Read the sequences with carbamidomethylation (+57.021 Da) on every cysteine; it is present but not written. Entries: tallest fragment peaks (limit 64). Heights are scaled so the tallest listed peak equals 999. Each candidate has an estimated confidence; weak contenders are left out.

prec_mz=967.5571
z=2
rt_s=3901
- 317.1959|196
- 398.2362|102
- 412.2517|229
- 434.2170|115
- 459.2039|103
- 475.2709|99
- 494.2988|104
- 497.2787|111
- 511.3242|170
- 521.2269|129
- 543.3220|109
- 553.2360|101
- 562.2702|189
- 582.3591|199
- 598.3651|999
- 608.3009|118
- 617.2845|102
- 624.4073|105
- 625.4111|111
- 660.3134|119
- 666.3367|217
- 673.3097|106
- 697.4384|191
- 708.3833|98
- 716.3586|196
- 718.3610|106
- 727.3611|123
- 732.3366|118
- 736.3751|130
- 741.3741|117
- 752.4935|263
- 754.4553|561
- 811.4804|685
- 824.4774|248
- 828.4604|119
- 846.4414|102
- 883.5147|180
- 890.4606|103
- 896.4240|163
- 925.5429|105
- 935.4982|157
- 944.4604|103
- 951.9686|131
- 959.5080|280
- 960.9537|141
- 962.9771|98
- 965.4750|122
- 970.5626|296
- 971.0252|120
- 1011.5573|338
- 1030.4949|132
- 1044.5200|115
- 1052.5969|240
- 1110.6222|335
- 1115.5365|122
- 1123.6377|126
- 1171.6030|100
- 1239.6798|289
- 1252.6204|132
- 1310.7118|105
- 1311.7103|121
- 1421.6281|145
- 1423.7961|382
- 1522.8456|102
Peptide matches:
* LINAVIAEVEAGGVPALAAR - 99%
Mods: none | Precursor mass error: -0.0 ppm | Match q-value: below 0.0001 | Residues whose order the peaks leave open: L1-A4, P15-L17, A18-R20
Assignments:
ion	m/z
y(3)+	317.20
INAV internal	398.24
b(4)+	412.25
b(5)-NH3+	494.30
y(11)-H2O++	497.28
b(5)+	511.32
y(6)+	598.37
b(6)+	624.41
y(7)+	697.44
y(8)+	754.46
y(9)+	811.48
b(8)+	824.48
y(11)+	1011.56
b(10)+	1052.60
y(12)+	1110.62
b(11)+	1123.64
y(13)+	1239.68
y(14)+	1310.71
y(14)+ M+1	1311.71
y(15)+	1423.80
y(16)+	1522.85

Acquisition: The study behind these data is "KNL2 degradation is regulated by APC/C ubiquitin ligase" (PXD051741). Sample source (organism): Arabidopsis thaliana. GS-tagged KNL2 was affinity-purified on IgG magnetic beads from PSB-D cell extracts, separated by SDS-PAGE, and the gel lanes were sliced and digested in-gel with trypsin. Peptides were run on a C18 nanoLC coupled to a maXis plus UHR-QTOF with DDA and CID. Conditions of this sample: extract: IgG bead affinity purification, in-gel tryptic digest. Enzymatic digestion was performed using trypsin. Acquisition instrument: maXis.